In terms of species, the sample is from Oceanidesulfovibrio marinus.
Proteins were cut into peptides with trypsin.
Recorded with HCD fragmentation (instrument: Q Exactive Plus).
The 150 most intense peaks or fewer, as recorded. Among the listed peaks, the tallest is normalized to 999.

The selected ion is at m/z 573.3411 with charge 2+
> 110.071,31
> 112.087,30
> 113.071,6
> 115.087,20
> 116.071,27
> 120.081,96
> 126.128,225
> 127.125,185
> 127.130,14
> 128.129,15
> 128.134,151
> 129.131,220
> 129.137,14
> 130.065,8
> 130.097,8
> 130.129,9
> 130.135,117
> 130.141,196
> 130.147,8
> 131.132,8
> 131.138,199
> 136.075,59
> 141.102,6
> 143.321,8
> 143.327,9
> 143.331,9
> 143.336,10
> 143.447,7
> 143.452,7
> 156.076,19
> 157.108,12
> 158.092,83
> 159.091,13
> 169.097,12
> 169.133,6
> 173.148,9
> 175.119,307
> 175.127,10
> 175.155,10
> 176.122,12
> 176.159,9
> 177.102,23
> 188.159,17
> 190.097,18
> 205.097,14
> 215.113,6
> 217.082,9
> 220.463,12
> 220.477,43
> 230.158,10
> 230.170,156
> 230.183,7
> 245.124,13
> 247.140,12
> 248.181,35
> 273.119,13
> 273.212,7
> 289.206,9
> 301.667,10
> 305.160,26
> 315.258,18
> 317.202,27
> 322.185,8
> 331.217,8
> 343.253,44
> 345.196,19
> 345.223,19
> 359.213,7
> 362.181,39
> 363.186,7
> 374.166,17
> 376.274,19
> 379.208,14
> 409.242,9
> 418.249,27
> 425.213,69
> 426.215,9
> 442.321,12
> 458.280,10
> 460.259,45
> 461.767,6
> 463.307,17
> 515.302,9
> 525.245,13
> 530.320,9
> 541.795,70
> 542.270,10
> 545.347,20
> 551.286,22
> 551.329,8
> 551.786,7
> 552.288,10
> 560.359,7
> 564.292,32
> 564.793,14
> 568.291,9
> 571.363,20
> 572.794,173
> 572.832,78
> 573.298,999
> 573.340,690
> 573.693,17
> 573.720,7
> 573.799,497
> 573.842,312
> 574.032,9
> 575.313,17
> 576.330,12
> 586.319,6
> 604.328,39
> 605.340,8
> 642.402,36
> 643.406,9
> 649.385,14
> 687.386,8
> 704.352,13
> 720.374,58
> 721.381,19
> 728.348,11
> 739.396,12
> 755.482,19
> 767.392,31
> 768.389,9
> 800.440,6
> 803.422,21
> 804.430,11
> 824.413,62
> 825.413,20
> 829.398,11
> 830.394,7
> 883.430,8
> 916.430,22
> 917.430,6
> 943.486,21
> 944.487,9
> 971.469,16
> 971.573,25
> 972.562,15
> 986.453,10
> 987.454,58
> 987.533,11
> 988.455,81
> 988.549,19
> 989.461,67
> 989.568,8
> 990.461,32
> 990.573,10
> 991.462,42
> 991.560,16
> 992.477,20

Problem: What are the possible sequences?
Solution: [TMT6plex]-LVEAITDR
How sure: confident, 99%

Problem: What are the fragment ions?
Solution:
* 573.340 = p^2
* 175.119 = y1
* 126.128 = tag reporter
* 129.131 = tag reporter
* 131.138 = tag reporter
* 130.141 = tag reporter
* 127.125 = tag reporter
* 230.170 = whole tag
* 128.134 = tag reporter
* 130.135 = tag reporter
* 158.092 = y1-17
* 343.253 = b1
* 642.402 = b4
* 112.087 = imm(R-17)
* 803.422 = y7
* 571.363 = b3
* 755.482 = b5
* 315.258 = a1
* 374.166 = y3-17
* 575.313 = y5
* 128.129 = tag reporter
* 129.137 = tag reporter
* 127.130 = tag reporter
* 273.119 = y2-17
* 704.352 = y6
* 157.108 = y1-18
* 442.321 = b2
* 176.122 = y1 isotope
* 804.430 = y7 isotope
* 643.406 = b4 isotope
* 130.129 = tag reporter
* 130.147 = tag reporter
* 131.132 = tag reporter

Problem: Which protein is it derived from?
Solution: Methyl-accepting chemotaxis protein (E8L03_18995, A0ABX6NKY2), residues 240 to 247; it is shared, with other genes numbering 1.